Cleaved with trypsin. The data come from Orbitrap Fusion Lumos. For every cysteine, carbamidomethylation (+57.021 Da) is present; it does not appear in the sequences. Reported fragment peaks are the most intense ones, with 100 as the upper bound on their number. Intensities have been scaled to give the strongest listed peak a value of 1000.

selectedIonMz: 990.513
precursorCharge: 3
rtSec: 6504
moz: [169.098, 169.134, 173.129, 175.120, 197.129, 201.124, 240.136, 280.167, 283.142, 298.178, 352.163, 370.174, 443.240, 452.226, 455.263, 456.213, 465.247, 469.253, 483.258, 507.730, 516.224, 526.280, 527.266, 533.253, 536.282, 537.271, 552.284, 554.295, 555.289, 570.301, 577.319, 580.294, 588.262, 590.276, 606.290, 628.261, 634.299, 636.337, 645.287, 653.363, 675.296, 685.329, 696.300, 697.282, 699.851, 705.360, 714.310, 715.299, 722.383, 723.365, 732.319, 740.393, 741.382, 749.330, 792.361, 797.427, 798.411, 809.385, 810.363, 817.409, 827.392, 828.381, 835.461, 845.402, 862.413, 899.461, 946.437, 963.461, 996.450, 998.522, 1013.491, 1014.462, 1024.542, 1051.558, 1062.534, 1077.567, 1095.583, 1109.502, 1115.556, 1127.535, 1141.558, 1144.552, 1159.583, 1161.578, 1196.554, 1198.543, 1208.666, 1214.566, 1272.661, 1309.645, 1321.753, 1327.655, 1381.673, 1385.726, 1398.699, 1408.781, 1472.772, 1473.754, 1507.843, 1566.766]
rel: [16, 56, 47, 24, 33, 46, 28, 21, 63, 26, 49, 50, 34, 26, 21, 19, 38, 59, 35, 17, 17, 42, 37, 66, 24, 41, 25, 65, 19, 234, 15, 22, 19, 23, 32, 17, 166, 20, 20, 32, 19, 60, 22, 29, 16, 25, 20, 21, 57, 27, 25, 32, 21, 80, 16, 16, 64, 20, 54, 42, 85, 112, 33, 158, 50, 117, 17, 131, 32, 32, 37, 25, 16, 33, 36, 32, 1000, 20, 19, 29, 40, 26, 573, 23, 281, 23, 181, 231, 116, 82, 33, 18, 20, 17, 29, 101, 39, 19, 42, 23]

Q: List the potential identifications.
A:
- SLSGENSGLPANSLAVSILPVTLDTPM[Oxidation]NR (confident, 99%)

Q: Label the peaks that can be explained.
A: 175.120 = y1 +R | 533.253 = y4 +PM[Oxidation]N | 634.299 = y5 +T | 749.330 = y6 +D | 862.413 = y7 +L | 963.461 = y8 +T | 1062.534 = y9 +V | 1159.583 = y10 +P | 580.294 = y10^2+ | 1272.661 = y11 +L | 1472.772 = y13 +SI | 201.124 = b2 +SL | 588.262 = b6 | 675.296 = b7 +S | 732.319 = b8 +G | 845.402 = b9 +L | 1013.491 = b11 +PA | 1127.535 = b12 +N | 1214.566 = b13 +S | 1327.655 = b14 +L | 1398.699 = b15 +A | 469.253 = y4-64 | 516.224 = y4-17 | 570.301 = y5-64 | 685.329 = y6-64 | 798.411 = y7-64 | 899.461 = y8-64 | 946.437 = y8-17 | 1095.583 = y10-64 | 1141.558 = y10-18 | 1208.666 = y11-64 | 1321.753 = y12-64 | 1408.781 = y13-64 | 456.213 = b5-18 | 714.310 = b8-18 | 715.299 = b8-17 | 827.392 = b9-18 | 828.381 = b9-17 | 1196.554 = b13-18 | 1309.645 = b14-18 | 1381.673 = b15-17 | 1566.766 = b17-18 | 173.129 = a2 | 817.409 = a9 | 169.098 = PA internal | 169.134 = PV-28 internal | 197.129 = PV internal | 280.167 = PVT-18 internal | 283.142 = PAN internal | 298.178 = PVT internal | 370.174 = PANS internal | 483.258 = PANSL internal | 554.295 = PANSLA internal

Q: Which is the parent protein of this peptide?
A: Dihydropteridine reductase (g.10888, A0A1B6F143, Cuerna arida), residues 157 to 185.

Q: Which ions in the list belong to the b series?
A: b2, b6, b7, b8, b9, b11, b12, b13, b14 and b15.

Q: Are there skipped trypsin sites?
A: It has none.